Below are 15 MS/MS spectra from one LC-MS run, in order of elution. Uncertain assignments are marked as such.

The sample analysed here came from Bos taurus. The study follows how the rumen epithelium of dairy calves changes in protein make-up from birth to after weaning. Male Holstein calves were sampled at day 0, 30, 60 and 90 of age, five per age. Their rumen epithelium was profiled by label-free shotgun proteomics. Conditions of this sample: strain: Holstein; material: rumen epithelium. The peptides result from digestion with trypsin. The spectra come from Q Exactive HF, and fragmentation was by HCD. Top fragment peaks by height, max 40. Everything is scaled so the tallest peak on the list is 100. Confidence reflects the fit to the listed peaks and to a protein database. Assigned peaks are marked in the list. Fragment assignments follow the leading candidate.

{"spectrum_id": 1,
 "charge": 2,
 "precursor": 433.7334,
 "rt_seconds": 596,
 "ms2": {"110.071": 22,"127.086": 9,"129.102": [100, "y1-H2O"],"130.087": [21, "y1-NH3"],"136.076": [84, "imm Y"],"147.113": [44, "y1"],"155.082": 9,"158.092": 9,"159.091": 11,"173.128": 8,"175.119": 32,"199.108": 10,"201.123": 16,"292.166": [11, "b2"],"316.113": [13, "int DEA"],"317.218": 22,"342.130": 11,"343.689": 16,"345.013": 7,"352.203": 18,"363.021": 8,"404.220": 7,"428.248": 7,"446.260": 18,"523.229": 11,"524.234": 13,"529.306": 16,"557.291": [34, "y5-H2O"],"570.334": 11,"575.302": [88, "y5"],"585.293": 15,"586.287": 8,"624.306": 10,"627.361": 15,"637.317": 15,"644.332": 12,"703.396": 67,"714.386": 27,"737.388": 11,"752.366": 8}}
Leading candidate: KYDEAIK (confidence 35%); or YKELGEK (confidence 35%); or other (confidence 30%)
More than one peptide fits the precursor and some of the fragments.

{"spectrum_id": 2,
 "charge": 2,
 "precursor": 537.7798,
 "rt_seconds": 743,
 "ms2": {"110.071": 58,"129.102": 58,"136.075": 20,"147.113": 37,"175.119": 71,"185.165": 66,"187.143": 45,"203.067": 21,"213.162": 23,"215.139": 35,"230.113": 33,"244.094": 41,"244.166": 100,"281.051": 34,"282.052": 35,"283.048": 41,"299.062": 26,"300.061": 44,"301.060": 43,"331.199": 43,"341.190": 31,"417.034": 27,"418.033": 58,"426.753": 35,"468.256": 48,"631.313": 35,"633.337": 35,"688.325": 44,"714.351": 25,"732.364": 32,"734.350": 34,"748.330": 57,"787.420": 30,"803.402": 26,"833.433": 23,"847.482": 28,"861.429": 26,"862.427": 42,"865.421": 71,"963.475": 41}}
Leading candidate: none found

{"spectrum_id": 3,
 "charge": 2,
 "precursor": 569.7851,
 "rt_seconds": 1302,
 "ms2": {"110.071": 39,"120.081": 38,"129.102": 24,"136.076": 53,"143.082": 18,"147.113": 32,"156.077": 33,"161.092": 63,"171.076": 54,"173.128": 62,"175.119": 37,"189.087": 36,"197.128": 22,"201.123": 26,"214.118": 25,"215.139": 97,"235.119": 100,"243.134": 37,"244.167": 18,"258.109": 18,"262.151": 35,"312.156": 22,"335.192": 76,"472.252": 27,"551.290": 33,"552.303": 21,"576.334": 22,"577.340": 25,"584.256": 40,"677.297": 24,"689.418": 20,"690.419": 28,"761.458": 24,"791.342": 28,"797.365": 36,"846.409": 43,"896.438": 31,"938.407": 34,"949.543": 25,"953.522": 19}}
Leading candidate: unidentified

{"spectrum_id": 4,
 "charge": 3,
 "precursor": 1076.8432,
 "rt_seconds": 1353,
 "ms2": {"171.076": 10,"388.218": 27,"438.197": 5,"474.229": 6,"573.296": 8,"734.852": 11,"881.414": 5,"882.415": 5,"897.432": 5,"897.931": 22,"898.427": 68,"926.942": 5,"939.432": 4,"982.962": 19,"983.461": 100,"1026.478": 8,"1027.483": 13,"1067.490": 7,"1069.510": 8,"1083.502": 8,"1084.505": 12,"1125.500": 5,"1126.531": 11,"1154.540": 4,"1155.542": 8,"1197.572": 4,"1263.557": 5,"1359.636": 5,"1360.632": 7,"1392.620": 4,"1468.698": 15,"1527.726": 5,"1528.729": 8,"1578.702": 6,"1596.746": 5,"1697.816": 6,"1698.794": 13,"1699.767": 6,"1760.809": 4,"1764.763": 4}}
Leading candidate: unknown

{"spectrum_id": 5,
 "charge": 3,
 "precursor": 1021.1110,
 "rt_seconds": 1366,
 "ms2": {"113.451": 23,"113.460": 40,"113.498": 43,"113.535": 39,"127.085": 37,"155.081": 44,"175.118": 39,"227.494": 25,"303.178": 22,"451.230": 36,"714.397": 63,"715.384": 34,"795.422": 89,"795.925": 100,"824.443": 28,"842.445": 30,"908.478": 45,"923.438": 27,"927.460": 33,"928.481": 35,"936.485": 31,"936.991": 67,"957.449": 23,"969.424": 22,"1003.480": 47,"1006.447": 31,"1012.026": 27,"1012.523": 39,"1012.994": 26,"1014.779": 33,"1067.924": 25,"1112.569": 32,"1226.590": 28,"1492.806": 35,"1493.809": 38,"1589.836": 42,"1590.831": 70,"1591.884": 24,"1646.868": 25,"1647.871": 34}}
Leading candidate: no peptide assigned

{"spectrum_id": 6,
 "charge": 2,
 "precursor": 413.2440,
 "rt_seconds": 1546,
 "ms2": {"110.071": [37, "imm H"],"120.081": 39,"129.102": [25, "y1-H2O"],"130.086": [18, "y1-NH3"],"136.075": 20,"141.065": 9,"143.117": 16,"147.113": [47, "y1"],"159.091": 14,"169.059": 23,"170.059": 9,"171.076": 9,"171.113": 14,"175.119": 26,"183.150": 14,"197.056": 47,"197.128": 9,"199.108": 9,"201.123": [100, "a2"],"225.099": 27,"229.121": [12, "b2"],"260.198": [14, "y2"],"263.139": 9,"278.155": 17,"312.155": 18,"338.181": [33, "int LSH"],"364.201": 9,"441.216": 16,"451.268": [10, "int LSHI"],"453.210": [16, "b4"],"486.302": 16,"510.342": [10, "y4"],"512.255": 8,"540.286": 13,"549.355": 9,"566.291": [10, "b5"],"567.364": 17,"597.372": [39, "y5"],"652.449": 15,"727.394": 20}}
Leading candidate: DLSHILK (confidence 80%); or other (confidence 20%)

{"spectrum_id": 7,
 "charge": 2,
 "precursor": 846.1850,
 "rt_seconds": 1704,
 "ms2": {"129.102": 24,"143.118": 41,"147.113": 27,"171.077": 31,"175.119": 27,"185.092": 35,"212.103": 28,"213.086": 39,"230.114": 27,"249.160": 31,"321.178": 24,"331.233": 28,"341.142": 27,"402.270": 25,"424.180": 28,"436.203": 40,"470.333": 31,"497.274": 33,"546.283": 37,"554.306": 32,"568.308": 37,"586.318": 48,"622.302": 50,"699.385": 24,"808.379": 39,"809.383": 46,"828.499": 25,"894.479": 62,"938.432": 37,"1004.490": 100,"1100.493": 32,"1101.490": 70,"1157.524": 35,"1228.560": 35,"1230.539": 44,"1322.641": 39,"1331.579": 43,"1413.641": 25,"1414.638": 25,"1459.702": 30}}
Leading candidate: no peptide assigned
Several fragments fit a peptide of similar m/z: ETQTEYEWSVDSSK (2+, m/z 844.87): y1 147.113, y3 321.178, y4 436.203, y6 622.302, y7 808.379, y9 1100.493

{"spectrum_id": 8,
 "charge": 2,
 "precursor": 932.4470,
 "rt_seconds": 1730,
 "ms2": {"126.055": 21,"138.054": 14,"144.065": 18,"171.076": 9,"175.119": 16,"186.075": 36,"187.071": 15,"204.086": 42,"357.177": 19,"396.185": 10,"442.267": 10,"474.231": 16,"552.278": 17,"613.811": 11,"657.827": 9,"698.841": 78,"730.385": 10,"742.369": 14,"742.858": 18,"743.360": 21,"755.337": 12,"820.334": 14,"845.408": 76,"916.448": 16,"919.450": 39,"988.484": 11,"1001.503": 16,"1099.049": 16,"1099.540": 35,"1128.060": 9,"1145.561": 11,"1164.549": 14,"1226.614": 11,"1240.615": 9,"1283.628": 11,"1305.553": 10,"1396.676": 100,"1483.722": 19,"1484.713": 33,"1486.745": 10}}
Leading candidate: no reliable match

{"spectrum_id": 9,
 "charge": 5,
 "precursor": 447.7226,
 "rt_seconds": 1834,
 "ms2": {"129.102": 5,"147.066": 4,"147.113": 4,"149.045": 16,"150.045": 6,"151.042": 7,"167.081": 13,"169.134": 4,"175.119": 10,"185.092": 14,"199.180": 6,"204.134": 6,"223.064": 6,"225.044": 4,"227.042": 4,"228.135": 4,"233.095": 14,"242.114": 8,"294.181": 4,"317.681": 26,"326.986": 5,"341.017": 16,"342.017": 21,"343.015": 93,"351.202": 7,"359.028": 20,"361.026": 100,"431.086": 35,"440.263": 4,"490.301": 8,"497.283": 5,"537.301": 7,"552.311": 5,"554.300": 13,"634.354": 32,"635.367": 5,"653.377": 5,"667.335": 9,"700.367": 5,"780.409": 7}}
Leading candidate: unidentified

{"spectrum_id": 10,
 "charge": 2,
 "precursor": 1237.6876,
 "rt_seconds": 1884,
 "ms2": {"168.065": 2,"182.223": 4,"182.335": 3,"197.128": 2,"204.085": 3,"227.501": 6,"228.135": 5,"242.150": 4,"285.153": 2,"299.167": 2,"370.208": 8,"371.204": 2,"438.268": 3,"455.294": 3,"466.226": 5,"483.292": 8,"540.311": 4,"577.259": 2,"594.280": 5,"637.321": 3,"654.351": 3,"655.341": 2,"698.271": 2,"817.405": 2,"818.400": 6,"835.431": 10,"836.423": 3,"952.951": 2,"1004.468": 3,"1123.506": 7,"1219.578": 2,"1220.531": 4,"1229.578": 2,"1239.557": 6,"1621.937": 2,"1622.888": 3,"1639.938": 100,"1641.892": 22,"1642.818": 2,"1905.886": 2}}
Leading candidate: unidentified

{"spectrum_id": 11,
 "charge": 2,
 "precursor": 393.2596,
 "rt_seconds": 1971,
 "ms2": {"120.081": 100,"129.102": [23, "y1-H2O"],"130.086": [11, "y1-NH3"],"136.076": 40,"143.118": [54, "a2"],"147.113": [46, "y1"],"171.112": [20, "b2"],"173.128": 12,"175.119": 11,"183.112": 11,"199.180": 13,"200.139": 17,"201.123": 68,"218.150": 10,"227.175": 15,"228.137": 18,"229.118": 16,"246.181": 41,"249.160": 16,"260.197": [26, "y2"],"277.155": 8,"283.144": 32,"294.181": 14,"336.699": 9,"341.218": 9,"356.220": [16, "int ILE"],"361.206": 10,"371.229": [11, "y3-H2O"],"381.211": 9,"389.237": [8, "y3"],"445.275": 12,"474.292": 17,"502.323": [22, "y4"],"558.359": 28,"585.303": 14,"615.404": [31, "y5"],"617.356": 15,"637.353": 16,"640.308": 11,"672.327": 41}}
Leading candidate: AVILELK (confidence 90%)
Bonds covered: 5 of 6 | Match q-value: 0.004 | Protein: Thimet oligopeptidase (THOP1, Q1JPJ8) | Species: Bos taurus

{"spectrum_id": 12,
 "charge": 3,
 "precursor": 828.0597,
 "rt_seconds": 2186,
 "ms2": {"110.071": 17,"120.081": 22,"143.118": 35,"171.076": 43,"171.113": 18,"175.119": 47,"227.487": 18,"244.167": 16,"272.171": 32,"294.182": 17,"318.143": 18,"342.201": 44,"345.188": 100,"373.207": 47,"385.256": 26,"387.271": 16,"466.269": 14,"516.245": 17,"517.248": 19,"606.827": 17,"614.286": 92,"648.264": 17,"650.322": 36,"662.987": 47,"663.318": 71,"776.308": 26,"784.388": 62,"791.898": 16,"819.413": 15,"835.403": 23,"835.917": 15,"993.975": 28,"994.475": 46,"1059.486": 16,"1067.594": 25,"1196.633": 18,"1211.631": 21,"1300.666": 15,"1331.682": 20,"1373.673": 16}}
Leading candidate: not identified

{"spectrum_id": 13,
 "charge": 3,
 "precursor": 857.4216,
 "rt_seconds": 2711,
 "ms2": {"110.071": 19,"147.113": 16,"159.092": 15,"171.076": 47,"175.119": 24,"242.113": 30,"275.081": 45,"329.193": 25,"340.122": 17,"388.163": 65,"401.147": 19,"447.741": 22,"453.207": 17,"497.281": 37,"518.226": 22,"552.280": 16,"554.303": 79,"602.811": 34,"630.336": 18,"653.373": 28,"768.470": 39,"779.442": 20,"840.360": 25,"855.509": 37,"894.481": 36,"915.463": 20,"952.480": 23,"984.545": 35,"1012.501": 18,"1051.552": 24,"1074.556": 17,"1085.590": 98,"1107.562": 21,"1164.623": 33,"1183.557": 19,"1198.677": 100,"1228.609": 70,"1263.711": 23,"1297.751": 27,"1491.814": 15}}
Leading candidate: unknown

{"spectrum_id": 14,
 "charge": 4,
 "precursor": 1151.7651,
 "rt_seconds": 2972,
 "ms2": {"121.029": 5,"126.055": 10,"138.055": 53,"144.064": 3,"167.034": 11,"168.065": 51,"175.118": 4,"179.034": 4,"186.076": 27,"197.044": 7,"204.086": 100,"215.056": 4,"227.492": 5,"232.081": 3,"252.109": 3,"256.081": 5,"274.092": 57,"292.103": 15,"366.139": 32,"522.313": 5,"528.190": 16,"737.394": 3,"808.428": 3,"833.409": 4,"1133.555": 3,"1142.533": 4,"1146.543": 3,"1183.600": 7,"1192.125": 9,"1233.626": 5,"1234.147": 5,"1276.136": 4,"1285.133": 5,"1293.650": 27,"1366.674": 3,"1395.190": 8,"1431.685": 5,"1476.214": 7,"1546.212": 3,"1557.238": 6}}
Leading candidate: unassigned

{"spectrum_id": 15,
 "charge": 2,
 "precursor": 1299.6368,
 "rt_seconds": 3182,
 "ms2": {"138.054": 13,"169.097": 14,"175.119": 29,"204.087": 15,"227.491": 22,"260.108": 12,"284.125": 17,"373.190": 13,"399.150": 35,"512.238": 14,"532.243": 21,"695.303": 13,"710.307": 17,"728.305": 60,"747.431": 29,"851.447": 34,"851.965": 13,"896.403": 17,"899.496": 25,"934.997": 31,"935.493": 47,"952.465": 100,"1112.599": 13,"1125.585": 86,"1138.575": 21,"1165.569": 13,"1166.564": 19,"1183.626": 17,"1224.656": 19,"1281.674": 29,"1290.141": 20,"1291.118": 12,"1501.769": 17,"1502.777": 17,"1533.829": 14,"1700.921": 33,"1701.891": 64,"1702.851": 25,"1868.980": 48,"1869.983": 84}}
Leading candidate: unknown